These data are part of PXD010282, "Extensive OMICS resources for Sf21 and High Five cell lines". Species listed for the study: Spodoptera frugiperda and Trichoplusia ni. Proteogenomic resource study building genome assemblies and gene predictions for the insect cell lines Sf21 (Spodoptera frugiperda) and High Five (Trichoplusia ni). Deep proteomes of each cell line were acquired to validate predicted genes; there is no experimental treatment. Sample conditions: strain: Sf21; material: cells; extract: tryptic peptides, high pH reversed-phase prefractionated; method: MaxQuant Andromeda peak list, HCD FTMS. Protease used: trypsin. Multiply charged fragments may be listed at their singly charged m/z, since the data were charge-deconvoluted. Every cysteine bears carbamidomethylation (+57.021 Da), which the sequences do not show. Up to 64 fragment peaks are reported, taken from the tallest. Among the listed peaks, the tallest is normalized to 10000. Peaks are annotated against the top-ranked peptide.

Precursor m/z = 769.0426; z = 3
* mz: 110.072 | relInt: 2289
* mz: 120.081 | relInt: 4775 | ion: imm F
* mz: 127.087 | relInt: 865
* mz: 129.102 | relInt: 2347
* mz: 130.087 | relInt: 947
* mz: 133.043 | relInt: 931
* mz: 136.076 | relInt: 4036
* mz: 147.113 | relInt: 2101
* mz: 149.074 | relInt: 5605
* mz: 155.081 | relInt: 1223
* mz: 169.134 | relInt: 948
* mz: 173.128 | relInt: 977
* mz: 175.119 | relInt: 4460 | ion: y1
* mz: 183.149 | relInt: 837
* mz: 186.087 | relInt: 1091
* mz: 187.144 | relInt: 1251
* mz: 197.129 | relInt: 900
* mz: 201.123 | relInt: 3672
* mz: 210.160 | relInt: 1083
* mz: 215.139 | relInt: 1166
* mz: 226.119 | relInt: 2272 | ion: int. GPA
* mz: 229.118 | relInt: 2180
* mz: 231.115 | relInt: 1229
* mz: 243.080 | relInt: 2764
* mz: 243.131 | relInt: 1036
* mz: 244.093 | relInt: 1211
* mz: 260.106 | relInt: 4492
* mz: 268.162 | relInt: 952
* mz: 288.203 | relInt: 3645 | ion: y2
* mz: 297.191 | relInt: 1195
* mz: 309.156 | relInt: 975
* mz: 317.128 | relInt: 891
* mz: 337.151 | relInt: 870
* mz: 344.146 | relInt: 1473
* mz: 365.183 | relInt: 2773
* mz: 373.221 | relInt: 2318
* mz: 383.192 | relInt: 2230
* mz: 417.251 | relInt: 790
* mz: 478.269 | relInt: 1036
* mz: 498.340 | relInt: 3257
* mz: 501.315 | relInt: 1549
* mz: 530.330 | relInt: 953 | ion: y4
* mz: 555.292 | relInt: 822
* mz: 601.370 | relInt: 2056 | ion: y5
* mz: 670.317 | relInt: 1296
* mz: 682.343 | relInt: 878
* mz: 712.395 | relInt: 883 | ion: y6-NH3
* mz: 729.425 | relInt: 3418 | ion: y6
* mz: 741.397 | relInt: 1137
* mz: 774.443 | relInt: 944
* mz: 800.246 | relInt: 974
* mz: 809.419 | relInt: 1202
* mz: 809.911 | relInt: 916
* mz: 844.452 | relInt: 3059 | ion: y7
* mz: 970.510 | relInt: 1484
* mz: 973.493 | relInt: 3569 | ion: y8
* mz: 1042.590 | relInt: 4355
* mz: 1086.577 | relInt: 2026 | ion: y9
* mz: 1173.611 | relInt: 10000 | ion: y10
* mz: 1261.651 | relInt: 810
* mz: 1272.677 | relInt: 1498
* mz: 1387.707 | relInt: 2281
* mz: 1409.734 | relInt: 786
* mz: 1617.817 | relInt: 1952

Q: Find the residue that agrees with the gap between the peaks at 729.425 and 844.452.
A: Subtraction gives 115.027, which matches the residue mass of aspartate (D) (115.027).

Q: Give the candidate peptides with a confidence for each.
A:
1) (+42.01)-MQGPAVFMDISLEDQALELR [very high]

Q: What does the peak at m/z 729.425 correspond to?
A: At m/z 729.425: y6, corresponding to the last 6 residues (QALELR), charge 1+.

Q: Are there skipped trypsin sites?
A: None were missed.